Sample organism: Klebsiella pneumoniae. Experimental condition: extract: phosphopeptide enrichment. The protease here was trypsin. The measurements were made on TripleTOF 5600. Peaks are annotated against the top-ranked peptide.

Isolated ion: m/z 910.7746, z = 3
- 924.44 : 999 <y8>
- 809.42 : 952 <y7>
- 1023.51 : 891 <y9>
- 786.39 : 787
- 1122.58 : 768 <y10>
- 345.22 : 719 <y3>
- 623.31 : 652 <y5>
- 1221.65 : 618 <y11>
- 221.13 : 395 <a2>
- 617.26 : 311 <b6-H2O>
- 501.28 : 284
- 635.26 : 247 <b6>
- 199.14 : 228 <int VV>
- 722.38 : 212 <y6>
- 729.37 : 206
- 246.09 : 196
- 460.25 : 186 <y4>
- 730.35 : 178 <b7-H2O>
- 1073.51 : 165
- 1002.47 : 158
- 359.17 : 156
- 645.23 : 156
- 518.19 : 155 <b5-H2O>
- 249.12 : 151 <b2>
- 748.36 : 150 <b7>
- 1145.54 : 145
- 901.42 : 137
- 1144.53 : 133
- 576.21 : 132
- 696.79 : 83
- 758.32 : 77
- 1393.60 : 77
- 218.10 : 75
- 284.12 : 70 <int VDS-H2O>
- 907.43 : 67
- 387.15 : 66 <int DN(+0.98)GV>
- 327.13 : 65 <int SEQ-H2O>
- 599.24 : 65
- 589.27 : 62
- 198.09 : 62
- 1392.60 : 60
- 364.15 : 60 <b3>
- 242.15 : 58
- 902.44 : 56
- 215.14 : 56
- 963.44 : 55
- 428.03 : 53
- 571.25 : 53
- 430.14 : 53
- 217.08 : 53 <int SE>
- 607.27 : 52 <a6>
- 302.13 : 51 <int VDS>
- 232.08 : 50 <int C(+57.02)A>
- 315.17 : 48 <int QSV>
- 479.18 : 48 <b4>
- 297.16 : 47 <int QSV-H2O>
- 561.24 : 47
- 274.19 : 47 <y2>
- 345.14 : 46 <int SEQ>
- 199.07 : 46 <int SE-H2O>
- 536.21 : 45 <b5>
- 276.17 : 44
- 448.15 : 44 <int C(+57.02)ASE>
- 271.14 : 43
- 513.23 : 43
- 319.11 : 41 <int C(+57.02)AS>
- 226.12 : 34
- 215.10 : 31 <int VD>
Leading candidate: TFDN(+0.98)GVIC(+57.02)ASEQSVVVVDSVYDAVR - 99%
Formula: C117H184N30O43S
Calculated monoisotopic mass: 2729.2854 Da
Explained intensity: 69%
Cleavages seen: 16 of 24
Measured neutral mass: 2729.302 Da
Stretches of unproven order: T1-F2, C8-V14, V24-R25